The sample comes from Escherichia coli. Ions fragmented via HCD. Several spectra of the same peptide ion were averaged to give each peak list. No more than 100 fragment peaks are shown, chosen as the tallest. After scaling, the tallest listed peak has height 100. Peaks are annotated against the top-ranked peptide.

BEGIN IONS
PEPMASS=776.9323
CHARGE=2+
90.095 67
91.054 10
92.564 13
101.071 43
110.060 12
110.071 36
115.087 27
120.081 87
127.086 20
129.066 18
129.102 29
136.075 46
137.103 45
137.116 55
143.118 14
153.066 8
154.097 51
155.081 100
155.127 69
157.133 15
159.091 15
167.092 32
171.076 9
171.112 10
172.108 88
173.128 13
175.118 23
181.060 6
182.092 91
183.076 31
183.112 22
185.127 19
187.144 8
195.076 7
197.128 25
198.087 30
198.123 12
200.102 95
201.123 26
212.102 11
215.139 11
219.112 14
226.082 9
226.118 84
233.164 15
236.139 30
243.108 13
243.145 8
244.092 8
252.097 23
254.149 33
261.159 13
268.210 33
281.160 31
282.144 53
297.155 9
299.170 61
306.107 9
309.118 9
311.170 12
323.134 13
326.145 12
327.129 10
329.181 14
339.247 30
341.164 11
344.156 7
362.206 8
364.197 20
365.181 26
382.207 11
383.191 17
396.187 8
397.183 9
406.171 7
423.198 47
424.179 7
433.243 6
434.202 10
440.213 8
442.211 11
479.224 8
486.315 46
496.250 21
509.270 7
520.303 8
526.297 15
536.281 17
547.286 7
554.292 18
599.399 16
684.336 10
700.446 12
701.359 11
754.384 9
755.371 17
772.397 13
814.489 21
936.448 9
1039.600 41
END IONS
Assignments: 155.13 y1 +K[+8.0142], 268.21 y2 +I, 339.25 y3 +A, 486.32 y4 +F, 599.40 y5 +L, 700.45 y6 +T, 814.49 y7 +N, 1039.60 y9 +PQ, 520.30 y9++, 200.10 b2 +QA, 299.17 b3 +V, 137.12 y1-H2O, 182.09 b2-H2O, 183.08 b2-NH3, 281.16 b3-H2O, 282.14 b3-NH3, 382.21 b4-H2O, 383.19 b4-NH3, 496.25 b5-H2O, 936.45 b9-H2O, 101.07 a1, 172.11 a2, 311.17 internal-NTL-H2O, 326.15 internal-QNT-H2O, 329.18 internal-NTL, 344.16 internal-QNT, 362.21 internal-TLF, 433.24 internal-TLFA, 554.29 internal-PQNTL, 701.36 internal-PQNTLF, 120.08 immonium F
Best hit: QAVTNPQNTLFAIK[+8.0142]
Probability: 99%
Modified residues: a heavy SILAC label on K14; Formula: C63[13C]6H113N17[15N]2O21; Backbone bonds with an ion: 10 of 13; Protein: Chaperone protein DnaK (dnaK, P0A6Y8); Taxon: Escherichia coli